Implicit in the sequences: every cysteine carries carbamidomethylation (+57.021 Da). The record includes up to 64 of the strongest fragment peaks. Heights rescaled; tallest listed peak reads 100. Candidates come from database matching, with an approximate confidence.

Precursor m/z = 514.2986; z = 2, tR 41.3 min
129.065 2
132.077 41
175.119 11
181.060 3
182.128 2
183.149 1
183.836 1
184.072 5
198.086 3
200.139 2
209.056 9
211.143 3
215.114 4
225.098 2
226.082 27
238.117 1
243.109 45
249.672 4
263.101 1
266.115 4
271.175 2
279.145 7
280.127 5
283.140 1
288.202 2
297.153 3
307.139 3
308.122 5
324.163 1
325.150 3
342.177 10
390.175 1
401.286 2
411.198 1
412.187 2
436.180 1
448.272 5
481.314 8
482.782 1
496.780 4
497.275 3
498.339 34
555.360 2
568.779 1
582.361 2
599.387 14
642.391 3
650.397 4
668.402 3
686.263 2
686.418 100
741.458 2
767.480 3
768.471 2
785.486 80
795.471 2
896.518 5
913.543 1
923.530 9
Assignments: 175.119 = y1 +R; 288.202 = y2 +L; 401.286 = y3 +L; 498.339 = y4 +P; 249.672 = y4 2+; 599.387 = y5 +T; 686.418 = y6 +S; 785.486 = y7 +V; 913.543 = y8 +Q; 243.109 = b2 +NQ; 342.177 = b3 +V; 271.175 = y2-NH3; 481.314 = y4-NH3; 582.361 = y5-NH3; 668.402 = y6-H2O; 767.480 = y7-H2O; 896.518 = y8-NH3; 448.272 = y8-H2O 2+; 225.098 = b2-H2O; 226.082 = b2-NH3; 324.163 = b3-H2O; 325.150 = b3-NH3; 411.198 = b4-H2O; 215.114 = a2; 183.149 = internal PL-CO; 211.143 = internal PL
Peptide: NQVSTPLLR, 0.99
Formula: C44H78N14O14
Error: +0.4 ppm
Matched intensity: 73%
From protein: Inter-alpha-trypsin inhibitor heavy chain H2 (ITIH2, P19823)
Termini: one end was not made by the enzyme

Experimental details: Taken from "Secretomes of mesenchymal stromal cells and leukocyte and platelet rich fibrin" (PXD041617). Organism(s): Homo sapiens. Digestion was done with trypsin. The measurements used LTQ Orbitrap Elite as the mass spectrometer and HCD for fragmentation.